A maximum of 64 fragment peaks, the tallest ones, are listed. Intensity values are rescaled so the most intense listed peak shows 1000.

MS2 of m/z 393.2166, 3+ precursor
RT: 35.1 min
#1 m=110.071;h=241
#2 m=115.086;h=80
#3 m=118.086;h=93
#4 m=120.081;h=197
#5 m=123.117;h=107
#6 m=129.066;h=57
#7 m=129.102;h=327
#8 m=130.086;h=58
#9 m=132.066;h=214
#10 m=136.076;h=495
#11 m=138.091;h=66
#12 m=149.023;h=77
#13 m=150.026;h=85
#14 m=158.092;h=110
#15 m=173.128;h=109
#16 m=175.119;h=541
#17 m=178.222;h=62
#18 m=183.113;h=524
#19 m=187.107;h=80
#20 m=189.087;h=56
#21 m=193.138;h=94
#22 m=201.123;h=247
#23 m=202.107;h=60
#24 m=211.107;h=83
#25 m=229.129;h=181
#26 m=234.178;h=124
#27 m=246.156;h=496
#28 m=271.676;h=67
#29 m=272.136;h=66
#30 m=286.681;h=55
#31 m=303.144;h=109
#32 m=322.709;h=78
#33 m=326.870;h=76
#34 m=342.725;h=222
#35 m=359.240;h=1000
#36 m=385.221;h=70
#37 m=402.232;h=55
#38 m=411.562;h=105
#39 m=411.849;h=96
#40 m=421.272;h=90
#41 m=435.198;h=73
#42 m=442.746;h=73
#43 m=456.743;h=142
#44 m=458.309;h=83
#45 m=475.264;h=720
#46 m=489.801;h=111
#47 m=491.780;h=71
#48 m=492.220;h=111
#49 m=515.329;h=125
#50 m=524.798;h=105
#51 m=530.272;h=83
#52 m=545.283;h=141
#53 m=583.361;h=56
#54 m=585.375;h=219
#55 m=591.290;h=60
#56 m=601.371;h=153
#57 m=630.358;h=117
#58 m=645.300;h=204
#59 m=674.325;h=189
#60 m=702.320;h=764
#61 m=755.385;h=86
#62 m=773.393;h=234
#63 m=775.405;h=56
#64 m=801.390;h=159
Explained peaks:
- 175.119: y1
- 246.156: y2
- 359.240: y3
- 458.309: y4
- 515.329: y5
- 630.358: y6
- 475.264: y8^2
- 524.798: y9^2
- 158.092: y1-NH3
- 229.129: y2-NH3
- 385.221: y7-NH3^2
- 211.107: b2-H2O
- 530.272: b4-H2O
- 645.300: b5-H2O
- 702.320: b6-H2O
- 801.390: b7-H2O
- 201.123: a2
- 272.136: int(RD)
- 435.198: int(YRD)
- 492.220: int(YRDG)
- 136.076: immonium Y
Plausible peptides:
1. EVYRDGVIAR [very strong, 99%]
Theoretical neutral mass: 1176.6251 Da | Explained intensity: 53% | Bond coverage: 8 of 9 | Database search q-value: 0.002 | Source protein: Ligand of Numb protein X 2 (LNX2, Q8N448) | Protein positions: 264-273 | Species: Homo sapiens | Measured neutral mass: 1176.628 Da | Residues the ladder does not order: Y3-R4

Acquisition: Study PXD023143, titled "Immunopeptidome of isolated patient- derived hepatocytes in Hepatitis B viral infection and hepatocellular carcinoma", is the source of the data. The sample analysed here came from Homo sapiens. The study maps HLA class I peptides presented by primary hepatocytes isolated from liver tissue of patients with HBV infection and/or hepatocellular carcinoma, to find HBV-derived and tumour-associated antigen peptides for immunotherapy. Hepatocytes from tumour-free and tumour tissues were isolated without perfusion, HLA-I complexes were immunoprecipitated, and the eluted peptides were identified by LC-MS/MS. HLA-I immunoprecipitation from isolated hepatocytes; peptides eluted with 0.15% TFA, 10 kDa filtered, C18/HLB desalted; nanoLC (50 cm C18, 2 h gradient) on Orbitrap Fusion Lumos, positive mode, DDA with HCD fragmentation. Experimental condition: extract: HLA-I bound peptides (immunoprecipitation). Was there a digestion step? No, the peptides were measured without protease treatment. Mass spectrometer Orbitrap Fusion Lumos, fragmentation HCD.